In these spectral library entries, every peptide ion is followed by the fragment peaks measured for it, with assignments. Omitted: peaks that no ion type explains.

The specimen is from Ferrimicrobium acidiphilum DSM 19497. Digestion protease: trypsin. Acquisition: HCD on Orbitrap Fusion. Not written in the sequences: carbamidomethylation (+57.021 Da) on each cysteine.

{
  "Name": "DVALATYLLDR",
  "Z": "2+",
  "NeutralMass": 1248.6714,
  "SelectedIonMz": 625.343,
  "peakList": {"851.464": [100, "y(7)"],"780.427": [57, "y(6)"],"1035.587": [54, "y(9)"],"286.140": [48, "b(3)"],"215.103": [46, "b(2)"],"964.550": [44, "y(8)"],"187.108": [41, "a(2)"],"679.380": [23, "y(5)"],"833.452": [14, "y(7)-H2O"],"175.118": [13, "y(1)"],"399.226": [13, "b(4)"],"516.317": [12, "y(4)"],"157.133": [12, "int AL-CO"],"403.230": [11, "y(3)"],"185.131": [6, "int AL"]}
}
P(correct): 0.99